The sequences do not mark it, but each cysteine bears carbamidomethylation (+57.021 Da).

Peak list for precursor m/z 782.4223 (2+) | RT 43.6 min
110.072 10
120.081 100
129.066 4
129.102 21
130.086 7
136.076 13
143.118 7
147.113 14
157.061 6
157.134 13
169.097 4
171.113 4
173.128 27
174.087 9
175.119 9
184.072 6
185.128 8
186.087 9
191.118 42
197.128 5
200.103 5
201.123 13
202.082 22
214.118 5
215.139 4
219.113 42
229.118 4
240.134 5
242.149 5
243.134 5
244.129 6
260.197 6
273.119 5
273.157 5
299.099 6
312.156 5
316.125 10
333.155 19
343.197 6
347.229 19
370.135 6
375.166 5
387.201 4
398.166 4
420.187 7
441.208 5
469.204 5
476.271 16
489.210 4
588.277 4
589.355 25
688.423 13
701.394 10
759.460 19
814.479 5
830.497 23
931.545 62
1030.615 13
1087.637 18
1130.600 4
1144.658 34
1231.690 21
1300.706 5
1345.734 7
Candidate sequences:
- FANSGGVTAAVLESLK (almost certain, 99%)
Precursor mass error: -0.2 ppm
Intensity explained: 80%
Bond coverage: 14 of 15
Species: Roseburia intestinalis
Peak annotations:
120.081,imm(F)
129.102,y1-H2O
130.086,y1-NH3
143.118,internal AV-CO
147.113,y1
171.113,internal AV
173.128,internal VT-CO
174.087,internal NS-CO
184.072,internal NS-H2O
186.087,internal AN
191.118,a2
201.123,internal VT
202.082,internal NS
214.118,internal GGV
215.139,internal LE-CO
219.113,b2
242.149,internal AAV
243.134,internal LE
244.129,internal TAA
260.197,y2
273.119,internal ANS
316.125,b3-NH3
333.155,b3
343.197,internal VTAA
347.229,y3
420.187,b4
476.271,y4
589.355,y5
688.423,y6
759.460,y7
830.497,y8
931.545,y9
1030.615,y10
1087.637,y11
1144.658,y12
1231.690,y13
1345.734,y14

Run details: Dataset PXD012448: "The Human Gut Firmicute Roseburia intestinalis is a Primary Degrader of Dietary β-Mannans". The sample material stems from Roseburia intestinalis L1-82. Recorded for this sample: strain: L1-82; genome: PRJNA30005; medium: YCFA with 0.5% glucose; time: mid-exponential phase. The proteins had been digested by trypsin. The peptide ions were fragmented by HCD; the mass spectrometer was Q Exactive.